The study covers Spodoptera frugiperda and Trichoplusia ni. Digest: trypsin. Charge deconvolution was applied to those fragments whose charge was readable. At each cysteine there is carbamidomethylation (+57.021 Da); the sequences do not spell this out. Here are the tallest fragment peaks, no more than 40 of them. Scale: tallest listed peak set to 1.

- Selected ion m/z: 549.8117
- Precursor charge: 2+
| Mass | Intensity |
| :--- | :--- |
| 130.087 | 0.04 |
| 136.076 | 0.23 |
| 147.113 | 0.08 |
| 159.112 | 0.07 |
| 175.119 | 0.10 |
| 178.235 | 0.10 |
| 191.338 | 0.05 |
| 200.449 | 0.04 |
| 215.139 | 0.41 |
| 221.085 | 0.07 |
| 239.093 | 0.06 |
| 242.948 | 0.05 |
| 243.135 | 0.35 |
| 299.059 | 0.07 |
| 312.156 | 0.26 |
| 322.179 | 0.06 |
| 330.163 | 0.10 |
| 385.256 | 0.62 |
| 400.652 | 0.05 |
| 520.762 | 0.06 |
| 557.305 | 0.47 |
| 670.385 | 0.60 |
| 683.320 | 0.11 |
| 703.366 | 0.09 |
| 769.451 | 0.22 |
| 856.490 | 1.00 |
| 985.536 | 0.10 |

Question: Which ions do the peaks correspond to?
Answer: 175.12: y1, 215.14: a2, 243.14: b2, 312.16: b3-H2O, 330.16: b3, 385.26: y3, 557.31: y5, 670.39: y6, 769.45: y7, 856.49: y8, 985.54: y9

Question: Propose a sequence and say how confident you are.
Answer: LESVLGDPLR - 99%

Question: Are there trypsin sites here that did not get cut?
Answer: Count: 0.

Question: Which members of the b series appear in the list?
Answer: b2 and b3.

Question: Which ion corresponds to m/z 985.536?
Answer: m/z 985.536 is y9: the last 9 residues (ESVLGDPLR), charge 1+.

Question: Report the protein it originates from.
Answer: 3-hydroxy-3-methylglutaryl coenzyme A reductase (LOC113506649, A0A7E5WYL4, Trichoplusia ni), residues 426 to 435; number of other genes with the same peptide: 1.